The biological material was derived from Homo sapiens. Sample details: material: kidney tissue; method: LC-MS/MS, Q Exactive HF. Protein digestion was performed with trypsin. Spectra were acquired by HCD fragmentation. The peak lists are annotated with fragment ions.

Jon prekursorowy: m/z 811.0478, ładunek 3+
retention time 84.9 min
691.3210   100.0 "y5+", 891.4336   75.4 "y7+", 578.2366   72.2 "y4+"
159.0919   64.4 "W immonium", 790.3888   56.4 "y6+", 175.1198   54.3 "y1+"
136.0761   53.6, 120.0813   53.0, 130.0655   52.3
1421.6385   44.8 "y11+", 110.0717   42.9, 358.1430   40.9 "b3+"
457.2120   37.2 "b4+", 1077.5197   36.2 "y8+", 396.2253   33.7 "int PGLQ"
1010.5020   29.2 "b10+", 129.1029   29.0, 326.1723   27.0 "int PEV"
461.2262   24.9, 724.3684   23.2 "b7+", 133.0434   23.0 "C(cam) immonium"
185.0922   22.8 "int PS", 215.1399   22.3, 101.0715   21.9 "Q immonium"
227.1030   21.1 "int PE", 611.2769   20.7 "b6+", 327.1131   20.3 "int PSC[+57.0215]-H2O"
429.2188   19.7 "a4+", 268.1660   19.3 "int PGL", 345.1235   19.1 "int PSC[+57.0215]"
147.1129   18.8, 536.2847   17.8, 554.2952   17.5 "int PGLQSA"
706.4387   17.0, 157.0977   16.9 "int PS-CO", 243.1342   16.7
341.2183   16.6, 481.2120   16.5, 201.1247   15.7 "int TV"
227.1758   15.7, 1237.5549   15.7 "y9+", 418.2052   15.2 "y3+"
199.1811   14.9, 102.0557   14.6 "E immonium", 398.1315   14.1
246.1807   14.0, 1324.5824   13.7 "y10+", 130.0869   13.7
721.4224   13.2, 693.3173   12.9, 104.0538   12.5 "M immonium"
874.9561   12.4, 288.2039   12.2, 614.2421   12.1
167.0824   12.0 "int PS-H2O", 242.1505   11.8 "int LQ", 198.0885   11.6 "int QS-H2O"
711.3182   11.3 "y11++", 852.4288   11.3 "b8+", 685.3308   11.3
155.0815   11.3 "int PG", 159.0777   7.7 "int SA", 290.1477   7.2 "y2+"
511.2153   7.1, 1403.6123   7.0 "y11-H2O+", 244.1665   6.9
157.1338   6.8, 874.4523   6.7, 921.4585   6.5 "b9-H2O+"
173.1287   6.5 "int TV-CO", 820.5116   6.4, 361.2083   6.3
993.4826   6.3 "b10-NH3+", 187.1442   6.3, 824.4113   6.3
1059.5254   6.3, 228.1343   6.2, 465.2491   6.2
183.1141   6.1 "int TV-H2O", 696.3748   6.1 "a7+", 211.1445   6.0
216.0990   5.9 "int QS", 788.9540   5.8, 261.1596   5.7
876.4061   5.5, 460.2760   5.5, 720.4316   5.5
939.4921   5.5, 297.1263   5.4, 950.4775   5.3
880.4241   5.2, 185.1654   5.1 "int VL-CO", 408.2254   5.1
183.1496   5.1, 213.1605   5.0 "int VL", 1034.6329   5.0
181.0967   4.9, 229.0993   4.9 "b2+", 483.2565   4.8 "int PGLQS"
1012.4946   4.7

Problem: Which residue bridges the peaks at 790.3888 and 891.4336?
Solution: The match is threonine (T): gap 101.0448, residue mass 101.0477.

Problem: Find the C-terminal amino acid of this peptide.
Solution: It is arginine (R).

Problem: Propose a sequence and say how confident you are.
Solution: MPEVPGLQSAPSC[+57.0215]WTVLC[+57.0215]QDR
P(correct): 99%
Also possible: none

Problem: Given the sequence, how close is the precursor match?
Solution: Referenced to the computed m/z of 811.0450, the error is +3.5 ppm.

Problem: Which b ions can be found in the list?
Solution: b2, b3, b4, b6, b7, b8 and b10.